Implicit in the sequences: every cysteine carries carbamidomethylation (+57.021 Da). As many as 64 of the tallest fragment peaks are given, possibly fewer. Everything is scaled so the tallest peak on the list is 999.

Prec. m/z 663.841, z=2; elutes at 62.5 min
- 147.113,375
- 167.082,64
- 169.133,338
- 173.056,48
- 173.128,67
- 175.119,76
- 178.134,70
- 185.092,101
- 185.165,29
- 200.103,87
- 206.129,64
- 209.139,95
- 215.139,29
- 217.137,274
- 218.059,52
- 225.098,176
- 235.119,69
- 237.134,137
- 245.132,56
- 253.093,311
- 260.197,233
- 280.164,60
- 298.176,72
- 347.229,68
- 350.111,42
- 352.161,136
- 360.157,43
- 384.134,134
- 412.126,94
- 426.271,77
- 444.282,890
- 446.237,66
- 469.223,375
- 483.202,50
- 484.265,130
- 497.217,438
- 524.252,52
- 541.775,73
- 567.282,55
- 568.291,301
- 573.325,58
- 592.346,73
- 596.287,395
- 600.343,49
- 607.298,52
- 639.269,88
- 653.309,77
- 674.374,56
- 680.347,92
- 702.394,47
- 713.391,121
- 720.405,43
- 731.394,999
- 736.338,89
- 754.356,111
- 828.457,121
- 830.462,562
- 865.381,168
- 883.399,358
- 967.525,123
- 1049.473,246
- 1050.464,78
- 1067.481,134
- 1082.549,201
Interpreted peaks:
| m/z | ion |
|---|---|
| 147.113 | y1 +K |
| 260.197 | y2 +I |
| 347.229 | y3 +S |
| 444.282 | y4 +P |
| 573.325 | y5 +E |
| 674.374 | y6 +T |
| 731.394 | y7 +G |
| 830.462 | y8 +V |
| 967.525 | y9 +H |
| 484.265 | y9^2+ |
| 1082.549 | y10 +D |
| 541.775 | y10^2+ |
| 607.298 | y11^2+ +M |
| 245.132 | b2 +LM |
| 360.157 | b3 +D |
| 497.217 | b4 +H |
| 596.287 | b5 +V |
| 653.309 | b6 +G |
| 754.356 | b7 +T |
| 883.399 | b8 +E |
| 1067.481 | b10 +PS |
| 426.271 | y4-H2O |
| 736.338 | b7-H2O |
| 865.381 | b8-H2O |
| 1049.473 | b10-H2O |
| 217.137 | a2 |
| 469.223 | a4 |
| 568.291 | a5 |
| 167.082 | int. PS-H2O |
| 185.092 | int. PS |
| 209.139 | int. HV-CO |
| 225.098 | int. DH-CO |
| 237.134 | int. HV |
| 253.093 | int. DH |
| 280.164 | int. PSI-H2O |
| 298.176 | int. PSI |
| 352.161 | int. DHV |
| 384.134 | int. MDH |
| 483.202 | int. MDHV |
Ranking:
1) LMDHVGTEPSIK | 99%
Modified residues: none
Elemental formula: C57H95N15O19S
Intensity explained: 81%
Backbone bonds with an ion: 11 of 11
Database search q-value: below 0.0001
Order taken from the database: none

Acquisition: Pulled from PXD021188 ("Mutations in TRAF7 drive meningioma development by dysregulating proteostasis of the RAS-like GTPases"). Sample: Homo sapiens. Sample conditions: material: primary meningeal cells; extract: tryptic digest, total proteome. Proteolysis was carried out with trypsin. Recorded on Q Exactive HF.